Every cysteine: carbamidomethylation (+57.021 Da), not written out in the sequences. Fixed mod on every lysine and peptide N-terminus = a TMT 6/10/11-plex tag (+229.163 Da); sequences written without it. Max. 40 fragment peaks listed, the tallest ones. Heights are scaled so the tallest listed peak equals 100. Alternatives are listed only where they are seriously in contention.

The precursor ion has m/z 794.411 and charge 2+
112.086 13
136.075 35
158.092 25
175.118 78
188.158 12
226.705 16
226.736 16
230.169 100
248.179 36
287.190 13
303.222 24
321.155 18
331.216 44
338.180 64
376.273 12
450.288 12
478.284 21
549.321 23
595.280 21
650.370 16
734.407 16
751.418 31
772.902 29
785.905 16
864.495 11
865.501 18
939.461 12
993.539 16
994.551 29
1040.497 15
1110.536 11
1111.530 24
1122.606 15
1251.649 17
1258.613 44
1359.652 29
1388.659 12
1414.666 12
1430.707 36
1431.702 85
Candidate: TFATTLEQEYR (0.99)
PTMs: only the fixed ones
Formula: C68[13C]4H111N16[15N]O23
Calculated mass: 1586.8143 Da
Bond coverage: 9 of 10
Order not fixed by the main ion series: Q8-E9
Identified fragments:
y1 175.118
y2 338.180
y4 595.280
y9 1110.536
b1 331.216
b2 478.284
b3 549.321
b4 650.370
b5 751.418
b6 864.495
b7 993.539
y1-NH3 158.092
y2-NH3 321.155
a1 303.222
a2 450.288
precursor-NH3 2+ 785.905
imm R-NH3 112.086
imm Y 136.075
cleaved tag 230.169

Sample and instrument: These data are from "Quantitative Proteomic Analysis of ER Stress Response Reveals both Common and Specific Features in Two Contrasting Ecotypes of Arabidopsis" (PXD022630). The sample comes from Arabidopsis thaliana. Recorded for this sample: material: whole seedlings. Protein cleavage by trypsin. Run on Q Exactive, fragmented with HCD.